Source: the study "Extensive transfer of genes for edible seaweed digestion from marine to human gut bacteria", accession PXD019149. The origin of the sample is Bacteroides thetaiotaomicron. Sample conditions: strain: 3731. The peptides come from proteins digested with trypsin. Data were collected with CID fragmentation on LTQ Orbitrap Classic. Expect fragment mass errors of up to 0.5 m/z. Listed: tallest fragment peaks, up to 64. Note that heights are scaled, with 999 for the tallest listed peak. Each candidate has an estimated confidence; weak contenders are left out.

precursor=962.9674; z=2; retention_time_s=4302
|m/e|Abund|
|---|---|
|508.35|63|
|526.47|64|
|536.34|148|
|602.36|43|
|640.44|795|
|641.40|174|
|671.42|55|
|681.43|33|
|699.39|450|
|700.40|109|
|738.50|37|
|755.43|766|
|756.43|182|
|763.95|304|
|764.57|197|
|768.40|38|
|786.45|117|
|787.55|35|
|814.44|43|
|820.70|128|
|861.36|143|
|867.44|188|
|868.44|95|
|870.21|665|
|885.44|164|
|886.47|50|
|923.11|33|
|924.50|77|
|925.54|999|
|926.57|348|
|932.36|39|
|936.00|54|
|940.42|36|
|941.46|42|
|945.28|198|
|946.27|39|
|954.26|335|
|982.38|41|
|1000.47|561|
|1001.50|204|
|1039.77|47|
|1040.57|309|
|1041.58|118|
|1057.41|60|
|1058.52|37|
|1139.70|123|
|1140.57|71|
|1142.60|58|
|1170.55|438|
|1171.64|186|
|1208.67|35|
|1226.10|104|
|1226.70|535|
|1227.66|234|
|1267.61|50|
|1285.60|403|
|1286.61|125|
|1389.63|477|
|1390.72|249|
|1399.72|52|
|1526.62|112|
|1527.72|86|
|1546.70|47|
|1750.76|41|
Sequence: ADVLHYSVDGLN[Deamidated]NFGFR
Confidence in the match: fairly confident
Also possible: ADVLHYSVDGLNN[Deamidated]FGFR (doubtful)
The fragments leave the site open.
Mods: deamidation on N12
Chemical formula: C87H125N23O27
Mass error: +4.5 ppm
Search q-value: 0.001
Measured neutral mass: 1923.920 Da
Fragment ions (top candidate):
y4: 526.47
b5: 536.34
y5: 640.44
y5+i: 641.40
a6: 671.42
b6-H2O: 681.43
b6: 699.39
b6+i: 700.40
y6-NH3: 738.50
y6: 755.43
y6+i: 756.43
y13(2+): 763.95
b7-H2O: 768.40
b7: 786.45
b7+i: 787.55
y14(2+): 820.70
b8-H2O: 867.44
y15(2+): 870.21
b8: 885.44
b8+i: 886.47
y8: 925.54
y8+i: 926.57
precursor-H2O(2+): 954.26
b9-H2O: 982.38
b9: 1000.47
b9+i: 1001.50
y9: 1040.57
y9+i: 1041.58
b10: 1057.41
b10+i: 1058.52
y10: 1139.70
y10+i: 1140.57
a11: 1142.60
b11: 1170.55
b11+i: 1171.64
y11-H2O: 1208.67
y11: 1226.70
y11+i: 1227.66
b12-H2O: 1267.61
b12: 1285.60
b12+i: 1286.61
y12: 1389.63
y12+i: 1390.72
b13: 1399.72
y13: 1526.62
y13+i: 1527.72
b14: 1546.70
b16: 1750.76